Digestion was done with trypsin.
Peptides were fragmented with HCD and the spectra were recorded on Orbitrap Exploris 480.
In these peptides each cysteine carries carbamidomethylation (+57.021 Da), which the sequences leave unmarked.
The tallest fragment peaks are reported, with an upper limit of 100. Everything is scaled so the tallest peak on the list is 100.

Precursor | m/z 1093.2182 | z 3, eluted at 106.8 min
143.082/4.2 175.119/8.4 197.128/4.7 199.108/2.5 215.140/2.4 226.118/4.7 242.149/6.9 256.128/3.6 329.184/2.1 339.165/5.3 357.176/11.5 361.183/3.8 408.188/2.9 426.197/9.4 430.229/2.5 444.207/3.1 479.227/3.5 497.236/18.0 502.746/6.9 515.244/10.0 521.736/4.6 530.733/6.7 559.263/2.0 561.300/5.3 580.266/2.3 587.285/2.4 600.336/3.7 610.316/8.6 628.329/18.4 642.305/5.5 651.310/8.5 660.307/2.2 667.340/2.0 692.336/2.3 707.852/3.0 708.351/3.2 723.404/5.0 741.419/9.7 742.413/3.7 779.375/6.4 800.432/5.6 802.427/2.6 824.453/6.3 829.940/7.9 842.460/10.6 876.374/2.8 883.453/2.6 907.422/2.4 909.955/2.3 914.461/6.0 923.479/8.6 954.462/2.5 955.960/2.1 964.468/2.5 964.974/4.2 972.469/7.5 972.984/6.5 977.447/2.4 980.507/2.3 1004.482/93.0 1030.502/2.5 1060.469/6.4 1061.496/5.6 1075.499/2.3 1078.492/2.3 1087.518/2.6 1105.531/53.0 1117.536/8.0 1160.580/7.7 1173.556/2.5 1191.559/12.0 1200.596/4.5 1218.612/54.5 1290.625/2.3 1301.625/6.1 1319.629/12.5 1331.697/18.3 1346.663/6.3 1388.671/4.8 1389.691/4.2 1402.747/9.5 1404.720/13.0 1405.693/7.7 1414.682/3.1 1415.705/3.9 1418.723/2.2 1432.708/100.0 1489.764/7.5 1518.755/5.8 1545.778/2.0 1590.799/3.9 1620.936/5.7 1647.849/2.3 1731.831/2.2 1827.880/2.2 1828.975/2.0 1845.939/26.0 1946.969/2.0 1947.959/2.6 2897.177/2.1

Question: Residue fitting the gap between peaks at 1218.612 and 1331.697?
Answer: A residue mass of 113.084, that of leucine or isoleucine (L/I), matches the observed gap of 113.085.

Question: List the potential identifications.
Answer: AAVPASDRDAYTTIPTGTSAILTPQSMSLADR, 0.99

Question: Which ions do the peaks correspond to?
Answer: 175.12 (y1+), 361.18 (y3+), 561.30 (y5+), 692.34 (y6+), 779.38 (y7+), 907.42 (y8+), 1004.48 (y9+), 502.75 (y9++), 1105.53 (y10+), 1218.61 (y11+), 1331.70 (y12+), 1402.75 (y13+), 1489.76 (y14+), 1590.80 (y15+), 1647.85 (y16+), 1845.94 (y18+), 923.48 (y18++), 1518.76 (y29++), 143.08 (b2+), 242.15 (b3+), 954.46 (b10+), 1117.54 (b11+), 559.26 (b11++), 1319.63 (b13+), 660.31 (b13++), 1432.71 (b14+), 1946.97 (b20+), 1030.50 (b21++), 1087.52 (y10-H2O+), 1200.60 (y11-H2O+), 1731.83 (y17-NH3+), 914.46 (y18-H2O++), 1301.63 (b13-H2O+), 651.31 (b13-H2O++), 1414.68 (b14-H2O+), 707.85 (b14-H2O++), 708.35 (b14-NH3++), 964.97 (b20-H2O++), 1404.72 (a14+), 197.13 (internal VP), 199.11 (internal PT), 215.14 (internal TI), 226.12 (internal PQ), 256.13 (internal PAS), 357.18 (internal PTGT), 444.21 (internal PTGTS), 515.24 (internal PTGTSA), 1947.96 (b20+ 13C)

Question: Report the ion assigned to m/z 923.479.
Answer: The peak at m/z 923.479 is y18++: the last 18 residues (PTGTSAILTPQSMSLADR), charge 2+.

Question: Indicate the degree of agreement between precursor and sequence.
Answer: From the calculated m/z, 1093.2171, an error of +1.0 ppm follows.

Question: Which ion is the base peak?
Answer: The signal at m/z 1432.708 is annotated b14+: the first 14 residues (AAVPASDRDAYTTI), charge 1+.

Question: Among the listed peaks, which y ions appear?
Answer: y1, y3, y5, y6, y7, y8, y9, y10, y11, y12, y13, y14, y15, y16, y18 and y29.